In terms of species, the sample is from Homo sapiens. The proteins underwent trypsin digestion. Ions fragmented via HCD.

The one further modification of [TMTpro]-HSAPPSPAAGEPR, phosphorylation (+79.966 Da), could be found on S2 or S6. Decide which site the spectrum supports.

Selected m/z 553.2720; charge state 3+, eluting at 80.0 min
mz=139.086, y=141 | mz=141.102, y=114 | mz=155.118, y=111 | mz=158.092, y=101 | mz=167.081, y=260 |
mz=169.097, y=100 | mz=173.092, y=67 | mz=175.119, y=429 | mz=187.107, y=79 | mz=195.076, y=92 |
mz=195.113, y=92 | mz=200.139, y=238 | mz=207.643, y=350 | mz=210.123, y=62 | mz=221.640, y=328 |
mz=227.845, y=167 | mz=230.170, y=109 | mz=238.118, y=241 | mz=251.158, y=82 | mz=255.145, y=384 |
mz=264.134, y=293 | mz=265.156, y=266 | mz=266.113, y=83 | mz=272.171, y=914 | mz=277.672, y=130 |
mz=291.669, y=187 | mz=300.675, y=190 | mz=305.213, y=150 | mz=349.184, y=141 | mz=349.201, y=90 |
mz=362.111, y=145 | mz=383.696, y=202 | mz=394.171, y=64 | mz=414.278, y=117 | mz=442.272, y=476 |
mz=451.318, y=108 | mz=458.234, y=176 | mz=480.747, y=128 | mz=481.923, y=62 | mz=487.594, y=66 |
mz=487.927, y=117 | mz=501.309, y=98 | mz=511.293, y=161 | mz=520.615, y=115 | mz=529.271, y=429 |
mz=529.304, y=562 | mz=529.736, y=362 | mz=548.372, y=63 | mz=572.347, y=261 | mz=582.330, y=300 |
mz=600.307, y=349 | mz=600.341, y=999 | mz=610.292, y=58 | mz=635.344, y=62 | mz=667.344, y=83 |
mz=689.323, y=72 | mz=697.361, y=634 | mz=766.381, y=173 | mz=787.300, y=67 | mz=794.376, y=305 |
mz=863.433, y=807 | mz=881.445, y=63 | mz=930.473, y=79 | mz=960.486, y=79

Modification site S6, peptide [TMTpro]-HSAPPS[Phospho]PAAGEPR. The fragment evidence, b2 at 529.304, y10^2+ at 529.736 and b3 at 600.341, agrees with S6 but not with S2.

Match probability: 99%
Matched peaks:
m/z 600.341: b3
m/z 272.171: y2
m/z 863.433: y9-H3PO4
m/z 697.361: y7
m/z 529.304: b2
m/z 442.272: b1
m/z 175.119: y1
m/z 529.271: y5
m/z 255.145: y2-NH3
m/z 529.736: y10^2+
m/z 600.307: y6
m/z 221.640: b1^2+
m/z 582.330: b3-H2O
m/z 265.156: b2^2+
m/z 572.347: a3
m/z 383.696: y8-H3PO4^2+
m/z 300.675: b3^2+
m/z 291.669: b3-H2O^2+
m/z 458.234: y4
m/z 766.381: y8-H3PO4
m/z 511.293: b2-H2O
m/z 305.213: intact tag
m/z 362.111: internal-PPS[Phospho]
m/z 349.184: y7^2+
m/z 480.747: y10-H3PO4^2+
m/z 414.278: a1
m/z 520.615: p-H3PO4^3+
m/z 141.102: internal-AP-CO
m/z 158.092: y1-NH3
m/z 169.097: internal-AP
m/z 501.309: a2
m/z 195.113: internal-PP
m/z 349.201: b4^2+
m/z 960.486: y10-H3PO4